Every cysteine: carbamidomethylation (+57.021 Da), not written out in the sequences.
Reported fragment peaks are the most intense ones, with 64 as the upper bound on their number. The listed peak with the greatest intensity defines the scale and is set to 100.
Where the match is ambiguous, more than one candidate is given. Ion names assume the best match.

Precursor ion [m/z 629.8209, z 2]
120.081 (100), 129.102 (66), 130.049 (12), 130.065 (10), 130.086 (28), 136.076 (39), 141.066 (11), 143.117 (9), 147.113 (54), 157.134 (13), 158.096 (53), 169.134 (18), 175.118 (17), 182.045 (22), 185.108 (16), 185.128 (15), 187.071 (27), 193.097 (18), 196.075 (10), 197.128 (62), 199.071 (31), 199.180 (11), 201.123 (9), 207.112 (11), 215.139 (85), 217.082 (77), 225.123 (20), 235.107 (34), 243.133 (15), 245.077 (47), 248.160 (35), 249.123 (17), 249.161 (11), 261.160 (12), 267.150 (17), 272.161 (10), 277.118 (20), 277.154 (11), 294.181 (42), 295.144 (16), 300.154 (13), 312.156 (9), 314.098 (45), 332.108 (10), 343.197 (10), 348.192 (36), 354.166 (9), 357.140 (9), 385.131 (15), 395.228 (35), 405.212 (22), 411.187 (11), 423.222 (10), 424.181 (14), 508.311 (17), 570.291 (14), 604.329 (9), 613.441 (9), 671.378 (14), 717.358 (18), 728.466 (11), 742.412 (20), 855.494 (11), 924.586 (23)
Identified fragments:
147.113: y1 +K
294.181: y2 +F
423.222: y3 +E
570.291: y4 +F
717.358: y5 +F
243.133: b2 +EL
129.102: y1-H2O
130.086: y1-NH3
277.154: y2-NH3
405.212: y3-H2O
225.123: b2-H2O
354.166: b3-H2O
411.187: b4-H2O
215.139: a2
300.154: internal LEG
120.081: imm. F
Sequence: ELEGLFFEFK (confidence 99%)
Chemical formula: C62H87N11O17
Precursor mass error: -0.7 ppm
Cleavages seen: 6 of 9
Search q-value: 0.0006
Source protein: Methyltransferase domain-containing protein (TDE_0216, Q73R75)
Position in protein: 72-81
Protein's organism: Treponema denticola
Measured neutral mass: 1257.627 Da

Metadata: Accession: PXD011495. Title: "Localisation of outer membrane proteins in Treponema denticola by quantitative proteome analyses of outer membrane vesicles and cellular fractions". Sampled organism(s): Treponema denticola ATCC 35405. Sample conditions: strain: ATCC 35405. Cleavage enzyme: trypsin. Analysis was carried out on Q Exactive.